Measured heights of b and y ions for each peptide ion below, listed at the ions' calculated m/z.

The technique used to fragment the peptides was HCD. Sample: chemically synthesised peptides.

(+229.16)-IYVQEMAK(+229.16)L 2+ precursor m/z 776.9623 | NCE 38
343.254 | 100.0 (b1) / 506.318 | 82.0 (b2) / 605.386 | 50.0 (b3) / 948.539 | 39.0 (y6) / 1210.670 | 34.0 (y8) /
691.437 | 32.0 (y4) / 489.360 | 31.0 (y2) / 820.480 | 28.0 (y5) / 862.487 | 26.0 (b5) / 733.445 | 25.0 (b4) /
560.397 | 24.0 (y3) / 711.415 | 24.0 (b8++) / 1064.565 | 24.0 (b7) / 1047.607 | 21.0 (y7) / 993.528 | 17.0 (b6)

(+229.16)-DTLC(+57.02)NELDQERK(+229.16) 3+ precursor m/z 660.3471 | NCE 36
395.243 | 100.0 (y4++) / 1190.556 | 43.0 (b8) / 817.922 | 39.0 (y11++) / 962.445 | 33.0 (b6) / 559.329 | 29.0 (b3) /
345.197 | 28.0 (b1) / 509.298 | 28.0 (y6++) / 376.276 | 26.0 (y1) / 719.360 | 22.0 (b4) / 446.245 | 18.0 (b2) /
833.402 | 18.0 (b5) / 266.692 | 15.0 (y2++) / 710.856 | 12.0 (y9++) / 767.398 | 12.0 (y10++) / 1075.529 | 8.0 (b7) /
452.756 | 7.0 (y5++) / 630.841 | 7.0 (y8++) / 802.383 | 6.0 (b11++) / 573.819 | 5.0 (y7++) / 1017.589 | 5.0 (y6) /
1260.675 | 4.0 (y8) / 1447.657 | 4.0 (b10) / 532.377 | 3.0 (y2) / 1146.632 | 3.0 (y7) / 1318.615 | 3.0 (b9) /
1420.705 | 3.0 (y9) / 331.213 | 2.0 (y3++)

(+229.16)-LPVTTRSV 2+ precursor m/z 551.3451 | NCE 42
343.254 | 100.0 (b1) / 759.436 | 93.0 (y7) / 539.375 | 27.0 (b3) / 640.423 | 16.0 (b4) / 449.290 | 12.0 (b6++) /
563.315 | 11.0 (y5) / 205.118 | 10.0 (y2) / 492.806 | 9.0 (b7++) / 440.307 | 8.0 (b2) / 662.383 | 6.0 (y6) /
118.086 | 5.0 (y1) / 361.219 | 5.0 (y3) / 462.267 | 5.0 (y4) / 380.222 | 1.0 (y7++)

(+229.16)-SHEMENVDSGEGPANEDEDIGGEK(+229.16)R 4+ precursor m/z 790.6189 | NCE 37
479.219 | 100.0 (b6++) / 292.156 | 61.0 (b3++) / 422.197 | 59.0 (b5++) / 583.304 | 58.0 (b3) / 444.777 | 47.0 (y6++) /
858.424 | 45.0 (y14++) / 829.913 | 38.0 (y13++) / 454.261 | 36.0 (b2) / 357.676 | 28.0 (b4++) / 745.868 | 27.0 (y11++) /
566.812 | 26.0 (y8++) / 714.344 | 22.0 (b4) / 528.753 | 21.0 (b7++) / 586.266 | 21.0 (b8++) / 843.387 | 21.0 (b5) /
888.546 | 21.0 (y6) / 957.430 | 21.0 (b6) / 781.386 | 20.0 (y12++) / 624.325 | 17.0 (y9++) / 532.377 | 15.0 (y2) /
688.846 | 15.0 (y10++) / 994.972 | 15.0 (y17++) / 1052.485 | 12.0 (y18++) / 775.462 | 11.0 (y5) / 951.456 | 11.0 (y16++) /
175.119 | 10.0 (y1) / 317.202 | 8.0 (b1) / 502.290 | 8.0 (y7++) / 227.634 | 7.0 (b2++) / 266.692 | 7.0 (y2++) /
388.235 | 6.0 (y5++) / 553.611 | 6.0 (y13+++) / 1056.498 | 6.0 (b7) / 1171.525 | 6.0 (b8) / 922.945 | 5.0 (y15++) /
1132.616 | 5.0 (y8) / 1003.573 | 4.0 (y7) / 1247.643 | 4.0 (y9) / 718.441 | 3.0 (y4) / 1501.643 | 3.0 (b12) /
629.782 | 2.0 (b9++) / 658.293 | 2.0 (b10++) / 1376.686 | 2.0 (y10) / 1444.621 | 2.0 (b11) / 1490.728 | 2.0 (y11) /
1561.766 | 2.0 (y12) / 572.618 | 1.0 (y14+++) / 722.814 | 1.0 (b11++) / 1102.019 | 1.0 (y19++) / 1258.557 | 1.0 (b9) /
1315.579 | 1.0 (b10)

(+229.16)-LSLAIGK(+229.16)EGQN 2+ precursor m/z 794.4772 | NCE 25
635.910 | 100.0 (b8++) / 728.450 | 87.0 (b10++) / 727.492 | 78.0 (b5) / 343.254 | 77.0 (b1) / 861.463 | 67.0 (y6) /
614.407 | 55.0 (b4) / 543.370 | 45.0 (b3) / 571.389 | 45.0 (b7++) / 430.286 | 30.0 (b2) / 974.547 | 27.0 (y7) /
1045.584 | 27.0 (y8) / 1245.700 | 25.0 (y10) / 664.421 | 17.0 (b9++) / 784.513 | 11.0 (b6) / 1158.668 | 11.0 (y9) /
804.441 | 10.0 (y5) / 623.354 | 5.0 (y10++) / 261.119 | 3.0 (y2)

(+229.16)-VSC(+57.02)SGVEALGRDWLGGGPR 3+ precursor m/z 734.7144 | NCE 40
720.355 | 100.0 (b5) / 742.399 | 93.0 (y7) / 175.119 | 70.0 (y1) / 329.239 | 53.0 (b1) / 948.466 | 46.0 (b7) /
819.423 | 44.0 (b6) / 443.236 | 40.0 (y5) / 857.426 | 34.0 (y8) / 627.839 | 24.0 (y12++) / 1019.503 | 24.0 (b8) /
556.320 | 23.0 (y6) / 416.271 | 19.0 (b2) / 730.872 | 18.0 (b12++) / 663.333 | 17.0 (b4) / 272.172 | 16.0 (y2) /
576.301 | 16.0 (b3) / 329.193 | 12.0 (y3) / 386.215 | 11.0 (y4) / 692.360 | 11.0 (y13++) / 937.475 | 11.0 (b16++) /
673.358 | 6.0 (b11++) / 535.778 | 5.0 (y10++) / 823.912 | 4.0 (b13++) / 165.100 | 3.0 (y3++)

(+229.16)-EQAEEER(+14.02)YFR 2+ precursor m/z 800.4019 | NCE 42
359.213 | 100.0 (b1) / 175.119 | 82.0 (y1) / 687.351 | 82.0 (b4) / 487.271 | 71.0 (b2) / 816.394 | 62.0 (b5) /
558.308 | 52.0 (b3) / 945.436 | 42.0 (b6) / 485.251 | 27.0 (y3) / 322.187 | 18.0 (y2) / 784.410 | 12.0 (y5) /
655.367 | 11.0 (y4) / 621.299 | 10.0 (y9++) / 713.346 | 10.0 (b9++) / 1241.591 | 7.0 (y9)

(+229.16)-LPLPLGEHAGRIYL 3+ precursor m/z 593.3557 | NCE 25
553.391 | 100.0 (b3) / 415.238 | 93.1 (y7++) / 543.829 | 89.6 (b8++) / 579.348 | 78.2 (b9++) / 692.409 | 67.8 (y6) /
621.372 | 57.5 (y5) / 508.270 | 46.0 (y9++) / 613.338 | 41.4 (y11++) / 949.592 | 41.4 (b7) / 829.468 | 27.6 (y7) /
343.254 | 25.3 (b1) / 718.406 | 25.3 (y13++) / 1015.532 | 20.7 (y9) / 763.528 | 18.4 (b5) / 742.451 | 17.2 (b12++) /
820.549 | 12.6 (b6) / 295.165 | 11.5 (y2) / 479.759 | 11.5 (y8++) / 685.909 | 10.3 (b11++) / 132.102 | 8.0 (y1) /
823.983 | 8.0 (b13++) / 958.510 | 6.9 (y8) / 1128.616 | 5.7 (y10) / 607.858 | 4.6 (b10++) / 564.350 | 3.4 (y4)

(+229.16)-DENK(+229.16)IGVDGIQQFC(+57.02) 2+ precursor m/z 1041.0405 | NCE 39
665.374 | 100.0 (b8++) / 693.885 | 62.0 (b9++) / 179.048 | 60.0 (y1) / 345.197 | 29.0 (b1) / 326.117 | 21.0 (y2) /
750.427 | 19.0 (b10++) / 814.456 | 18.0 (b11++) / 607.861 | 16.0 (b7++) / 945.541 | 15.0 (b4) / 474.240 | 13.0 (b2) /
588.283 | 11.0 (b3) / 1329.741 | 9.0 (b8) / 1058.625 | 7.0 (b5) / 1115.646 | 7.0 (b6) / 1386.763 | 7.0 (b9) /
878.486 | 5.0 (b12++) / 1214.714 | 3.0 (b7) / 1499.847 | 2.0 (b10) / 1627.906 | 1.0 (b11)